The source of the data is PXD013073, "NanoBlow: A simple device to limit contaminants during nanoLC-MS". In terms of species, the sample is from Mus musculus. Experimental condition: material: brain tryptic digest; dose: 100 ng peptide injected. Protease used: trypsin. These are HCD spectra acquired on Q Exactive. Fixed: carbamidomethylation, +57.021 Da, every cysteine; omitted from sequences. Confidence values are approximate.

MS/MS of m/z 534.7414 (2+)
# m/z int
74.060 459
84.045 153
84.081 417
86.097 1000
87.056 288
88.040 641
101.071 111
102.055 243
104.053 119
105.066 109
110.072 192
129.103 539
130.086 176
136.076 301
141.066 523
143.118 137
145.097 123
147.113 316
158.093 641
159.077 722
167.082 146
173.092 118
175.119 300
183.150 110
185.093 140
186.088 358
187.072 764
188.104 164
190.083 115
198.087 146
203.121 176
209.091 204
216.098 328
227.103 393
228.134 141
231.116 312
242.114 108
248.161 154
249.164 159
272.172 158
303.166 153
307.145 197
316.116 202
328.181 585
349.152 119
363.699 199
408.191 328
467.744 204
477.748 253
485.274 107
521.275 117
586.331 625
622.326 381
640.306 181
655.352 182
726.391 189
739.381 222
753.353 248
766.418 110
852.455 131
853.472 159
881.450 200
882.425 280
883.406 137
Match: GEEMTLTCK - 0.99
Formula: C42H73N11O17S2; Calculated mass: 1067.4627 Da; Bonds covered: 7 of 8; From protein: Neural cell adhesion molecule 2 (Ncam2, O35136); Position in protein: 225-233; Neutral mass: 1067.468 Da
Peaks accounted for: y(1) (147.113), y(2) (307.145), y(3) (408.191), y(4) (521.275), y(5) (622.326), b(2) (187.072), b(3) (316.116), y(1)-H2O (129.103), y(1)-NH3 (130.086), a(2) (159.077), immonium T (74.060), immonium E-H2O (84.045), immonium K-NH3 (84.081), immonium L/I (86.097), immonium E (102.055), immonium M (104.053)